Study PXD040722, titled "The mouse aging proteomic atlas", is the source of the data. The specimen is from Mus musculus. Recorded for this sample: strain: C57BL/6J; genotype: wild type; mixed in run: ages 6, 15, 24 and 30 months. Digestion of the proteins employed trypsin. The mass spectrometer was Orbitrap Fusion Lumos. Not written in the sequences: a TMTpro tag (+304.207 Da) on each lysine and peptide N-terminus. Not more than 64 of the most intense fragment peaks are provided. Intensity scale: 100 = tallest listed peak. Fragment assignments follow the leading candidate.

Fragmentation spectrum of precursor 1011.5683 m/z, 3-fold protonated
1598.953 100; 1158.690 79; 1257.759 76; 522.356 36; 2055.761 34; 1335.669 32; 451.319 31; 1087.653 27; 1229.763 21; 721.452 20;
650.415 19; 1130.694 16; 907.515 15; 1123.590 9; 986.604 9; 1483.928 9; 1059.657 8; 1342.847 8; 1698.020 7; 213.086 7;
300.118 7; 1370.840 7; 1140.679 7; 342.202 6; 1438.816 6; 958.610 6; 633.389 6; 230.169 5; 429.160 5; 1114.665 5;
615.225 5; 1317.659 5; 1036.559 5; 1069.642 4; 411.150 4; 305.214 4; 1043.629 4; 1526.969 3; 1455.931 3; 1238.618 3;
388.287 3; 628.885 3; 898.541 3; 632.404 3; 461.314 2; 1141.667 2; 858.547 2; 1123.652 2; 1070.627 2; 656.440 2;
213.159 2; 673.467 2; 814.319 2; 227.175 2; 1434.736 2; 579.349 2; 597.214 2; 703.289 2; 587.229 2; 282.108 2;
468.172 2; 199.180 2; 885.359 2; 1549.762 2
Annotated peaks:
ion	m/z
int. LL-CO	199.18
int. PD	213.09
int. LV	213.16
int. LL	227.18
int. PDS-H2O	282.11
int. PDS	300.12
cleaved tag	305.21
int. LLD	342.20
int. PDSE	429.16
y1	451.32
b1	461.31
y2	522.36
int. PDSEGE	615.23
y3-H2O	632.40
y3-NH3	633.39
y3	650.42
b3-NH3	656.44
b3	673.47
y4	721.45
b5	858.55
b6-NH3	898.54
y6	907.52
a7	958.61
b7	986.60
y7	1036.56
a8	1059.66
b8-H2O	1069.64
b8-NH3	1070.63
b8	1087.65
y8	1123.59
a9	1130.69
b9-H2O	1140.68
b9-NH3	1141.67
b9	1158.69
a10	1229.76
y9	1238.62
b10	1257.76
y10-H2O	1317.66
y10	1335.67
a11	1342.85
b11	1370.84
y11	1434.74
a12	1455.93
b12	1483.93
y12	1549.76
b13	1598.95
b14	1698.02
First choice: RLVGQGATAVLLDVPDSEGEAQAK [0.99]
Elemental formula: C119[13C]14H224N32[15N]4O43
Explained intensity: 88%
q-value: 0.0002
Measured neutral mass: 3031.683 Da